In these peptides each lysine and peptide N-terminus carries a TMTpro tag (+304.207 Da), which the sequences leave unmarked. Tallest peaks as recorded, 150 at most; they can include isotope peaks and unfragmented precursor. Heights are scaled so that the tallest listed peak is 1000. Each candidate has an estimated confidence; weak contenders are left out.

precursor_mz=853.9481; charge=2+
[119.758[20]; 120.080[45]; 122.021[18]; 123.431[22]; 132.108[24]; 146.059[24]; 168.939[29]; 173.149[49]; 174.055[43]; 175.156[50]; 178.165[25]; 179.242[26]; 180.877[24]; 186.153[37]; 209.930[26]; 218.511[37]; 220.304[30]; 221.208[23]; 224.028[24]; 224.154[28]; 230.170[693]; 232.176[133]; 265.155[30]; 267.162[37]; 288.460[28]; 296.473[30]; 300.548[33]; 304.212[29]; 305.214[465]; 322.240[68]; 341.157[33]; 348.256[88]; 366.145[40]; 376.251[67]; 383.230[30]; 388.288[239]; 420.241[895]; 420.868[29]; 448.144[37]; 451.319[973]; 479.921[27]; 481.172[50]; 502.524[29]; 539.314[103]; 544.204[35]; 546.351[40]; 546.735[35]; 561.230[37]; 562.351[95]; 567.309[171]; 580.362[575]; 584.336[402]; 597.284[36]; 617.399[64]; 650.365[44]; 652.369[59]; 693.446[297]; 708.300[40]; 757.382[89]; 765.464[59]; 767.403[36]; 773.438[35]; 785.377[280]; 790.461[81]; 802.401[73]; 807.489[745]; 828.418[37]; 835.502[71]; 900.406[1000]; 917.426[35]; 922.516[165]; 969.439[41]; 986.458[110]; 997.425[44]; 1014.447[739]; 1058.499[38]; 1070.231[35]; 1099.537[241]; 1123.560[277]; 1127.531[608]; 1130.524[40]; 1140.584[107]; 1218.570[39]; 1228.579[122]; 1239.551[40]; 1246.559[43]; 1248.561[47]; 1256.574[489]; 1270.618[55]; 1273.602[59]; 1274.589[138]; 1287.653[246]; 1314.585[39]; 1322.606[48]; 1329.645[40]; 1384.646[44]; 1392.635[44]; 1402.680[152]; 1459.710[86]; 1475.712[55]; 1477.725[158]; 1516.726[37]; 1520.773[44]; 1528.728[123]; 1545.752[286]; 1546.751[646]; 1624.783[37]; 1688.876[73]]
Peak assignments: 120.080 imm F, 305.214 whole tag, 366.145 internal FW[Dioxidation], 420.241 b1, 448.144 internal W[Dioxidation]DN, 451.319 y1, 481.172 internal FW[Dioxidation]D, 539.314 a2, 561.230 internal W[Dioxidation]DNL, 562.351 y2-H2O, 567.309 b2, 580.362 y2, 693.446 y3, 757.382 a3, 785.377 b3, 790.461 y4-NH3, 807.489 y4, 900.406 b4, 922.516 y5, 986.458 a5, 997.425 b5-NH3, 1014.447 b5, 1099.537 a6, 1123.560 y6-NH3, 1127.531 b6, 1140.584 y6, 1228.579 a7, 1239.551 b7-NH3, 1256.574 b7, 1270.618 y7-NH3, 1287.653 y7
Candidate peptides:
- DFW[Dioxidation]DNLEK | 90%
Chemical formula: C65[13C]14H117N13[15N]4O24
Calculated monoisotopic mass: 1705.8808 Da
Intensity explained: 62%
Backbone bonds with an ion: 7 of 7
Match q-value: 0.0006
From protein: Apolipoprotein A-I (Apoa1, Q00623)
Order taken from the database: none

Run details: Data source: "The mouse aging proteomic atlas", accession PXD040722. The material is from Mus musculus. The sample: strain: C57BL/6J; genotype: wild type; mixed in run: ages 6, 15, 24 and 30 months. Cleaved with trypsin. Run on Orbitrap Fusion Lumos.